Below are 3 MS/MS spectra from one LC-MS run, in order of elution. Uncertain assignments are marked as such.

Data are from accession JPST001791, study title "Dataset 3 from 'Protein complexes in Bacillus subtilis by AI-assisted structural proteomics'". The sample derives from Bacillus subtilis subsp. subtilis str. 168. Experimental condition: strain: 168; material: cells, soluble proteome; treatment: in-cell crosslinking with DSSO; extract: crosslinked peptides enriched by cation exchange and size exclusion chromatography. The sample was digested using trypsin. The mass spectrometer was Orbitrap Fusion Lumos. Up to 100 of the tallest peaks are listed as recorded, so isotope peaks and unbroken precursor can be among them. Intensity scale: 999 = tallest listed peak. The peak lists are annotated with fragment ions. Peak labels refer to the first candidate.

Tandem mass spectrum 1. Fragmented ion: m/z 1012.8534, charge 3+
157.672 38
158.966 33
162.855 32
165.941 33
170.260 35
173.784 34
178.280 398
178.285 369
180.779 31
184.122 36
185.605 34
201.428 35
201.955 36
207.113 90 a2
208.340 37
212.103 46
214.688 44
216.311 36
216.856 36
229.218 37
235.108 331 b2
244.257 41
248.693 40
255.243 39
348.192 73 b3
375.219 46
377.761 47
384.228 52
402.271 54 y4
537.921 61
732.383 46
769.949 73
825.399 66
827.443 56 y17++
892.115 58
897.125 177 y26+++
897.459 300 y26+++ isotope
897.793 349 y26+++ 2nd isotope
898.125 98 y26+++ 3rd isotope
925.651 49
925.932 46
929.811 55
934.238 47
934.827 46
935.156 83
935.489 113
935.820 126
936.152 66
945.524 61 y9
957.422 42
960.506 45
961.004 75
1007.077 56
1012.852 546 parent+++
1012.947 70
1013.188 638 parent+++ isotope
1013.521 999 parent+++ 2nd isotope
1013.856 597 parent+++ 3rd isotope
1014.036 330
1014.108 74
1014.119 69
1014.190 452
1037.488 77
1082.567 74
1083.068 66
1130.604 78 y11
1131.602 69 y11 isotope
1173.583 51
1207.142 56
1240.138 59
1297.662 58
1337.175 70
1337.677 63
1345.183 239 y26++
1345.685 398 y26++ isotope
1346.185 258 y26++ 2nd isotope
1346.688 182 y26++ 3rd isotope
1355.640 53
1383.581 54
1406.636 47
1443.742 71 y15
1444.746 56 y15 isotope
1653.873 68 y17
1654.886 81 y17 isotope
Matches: {"YALPNSEVMIHQPLGGAQGQATEIEIAAK": "good, 90%"}

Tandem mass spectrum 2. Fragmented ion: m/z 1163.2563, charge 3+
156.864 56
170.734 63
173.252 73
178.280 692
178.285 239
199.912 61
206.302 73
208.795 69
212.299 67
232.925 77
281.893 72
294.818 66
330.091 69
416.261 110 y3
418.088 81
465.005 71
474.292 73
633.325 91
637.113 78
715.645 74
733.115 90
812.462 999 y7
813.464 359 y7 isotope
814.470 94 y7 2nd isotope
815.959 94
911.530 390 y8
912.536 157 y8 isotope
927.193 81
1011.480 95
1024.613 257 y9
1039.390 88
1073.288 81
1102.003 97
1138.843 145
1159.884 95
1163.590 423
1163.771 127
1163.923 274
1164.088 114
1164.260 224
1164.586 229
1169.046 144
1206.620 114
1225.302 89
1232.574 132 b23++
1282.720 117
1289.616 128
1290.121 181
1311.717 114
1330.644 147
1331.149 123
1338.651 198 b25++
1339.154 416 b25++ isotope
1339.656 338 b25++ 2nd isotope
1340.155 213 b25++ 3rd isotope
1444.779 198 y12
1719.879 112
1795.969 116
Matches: {"SQSSNDTFPTAM[+15.9949]HVAAVLAVYEQLVPALDQLR": "tentative, 60%"}

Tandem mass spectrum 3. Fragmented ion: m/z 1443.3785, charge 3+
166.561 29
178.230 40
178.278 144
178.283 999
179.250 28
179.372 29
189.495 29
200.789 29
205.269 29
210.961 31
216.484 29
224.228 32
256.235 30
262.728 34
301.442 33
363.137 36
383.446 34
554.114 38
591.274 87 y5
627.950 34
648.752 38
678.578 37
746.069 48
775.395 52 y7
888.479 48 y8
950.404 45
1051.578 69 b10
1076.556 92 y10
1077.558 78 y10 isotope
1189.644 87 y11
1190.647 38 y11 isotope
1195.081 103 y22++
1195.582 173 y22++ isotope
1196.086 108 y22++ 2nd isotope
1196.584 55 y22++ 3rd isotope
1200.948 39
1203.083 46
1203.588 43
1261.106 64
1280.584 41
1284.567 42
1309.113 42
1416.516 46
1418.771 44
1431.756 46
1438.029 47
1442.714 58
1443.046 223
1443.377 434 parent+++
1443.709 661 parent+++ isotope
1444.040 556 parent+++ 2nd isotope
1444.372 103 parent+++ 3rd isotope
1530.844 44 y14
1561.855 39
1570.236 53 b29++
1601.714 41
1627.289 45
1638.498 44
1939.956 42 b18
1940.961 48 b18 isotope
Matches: {"TTDVTGIIHLPEGVEM[+15.9949]VMPGDNTEMNVELISTIAIEEGTR": "speculative, 35%", "TTDVTGIIHLPEGVEMVM[+15.9949]PGDNTEMNVELISTIAIEEGTR": "speculative, 25%"}
Same sequence; the site is what is uncertain.